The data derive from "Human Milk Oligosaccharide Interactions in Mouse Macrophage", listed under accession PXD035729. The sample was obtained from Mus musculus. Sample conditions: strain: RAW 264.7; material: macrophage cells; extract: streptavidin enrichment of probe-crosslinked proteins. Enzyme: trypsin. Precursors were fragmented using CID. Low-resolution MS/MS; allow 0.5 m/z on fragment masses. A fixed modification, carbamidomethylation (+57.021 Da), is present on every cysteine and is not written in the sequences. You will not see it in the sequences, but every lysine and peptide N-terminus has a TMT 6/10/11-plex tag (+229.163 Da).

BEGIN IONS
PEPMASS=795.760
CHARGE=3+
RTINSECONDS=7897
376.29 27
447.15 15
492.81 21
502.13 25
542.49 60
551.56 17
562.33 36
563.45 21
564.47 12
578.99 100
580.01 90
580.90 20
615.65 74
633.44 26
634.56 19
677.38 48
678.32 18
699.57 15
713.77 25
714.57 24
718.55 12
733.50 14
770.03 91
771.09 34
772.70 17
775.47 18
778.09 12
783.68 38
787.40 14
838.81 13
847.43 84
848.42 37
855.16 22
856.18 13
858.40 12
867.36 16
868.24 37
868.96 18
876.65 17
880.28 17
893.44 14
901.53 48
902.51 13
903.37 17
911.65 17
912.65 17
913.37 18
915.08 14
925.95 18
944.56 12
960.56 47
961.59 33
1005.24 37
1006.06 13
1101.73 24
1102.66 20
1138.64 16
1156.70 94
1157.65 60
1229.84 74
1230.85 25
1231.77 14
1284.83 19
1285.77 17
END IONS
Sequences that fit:
1) IMDQAITVGAPVIGLN[+0.9840]DSGGAR [0.90]
PTMs: deamidation on N16; Molecular formula: C99[13C]4H174N27[15N]O34S; Share of listed intensity explained: 51%; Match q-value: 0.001; Protein match: Propionyl-CoA carboxylase beta chain, mitochondrial (Pccb, Q99MN9); Neutral mass: 2384.258 Da
Peak annotations:
  447.15 y5
  562.33 y6
  677.38 y7
  847.43 y9
  960.56 y10
  1156.70 y12
  578.99 y12(2+)
  1284.83 y14
  901.53 b6
  1101.73 b8
  1229.84 b10
  713.77 b12(2+)
  770.03 b13(2+)
  855.16 b15(2+)
  912.65 b16(2+)
  1138.64 y12-H2O
  678.32 y7 iso1
  848.42 y9 iso1
  902.51 b6 iso1
  961.59 y10 iso1
  1102.66 b8 iso1
  1157.65 y12 iso1
  1230.85 b10 iso1
  1285.77 y14 iso1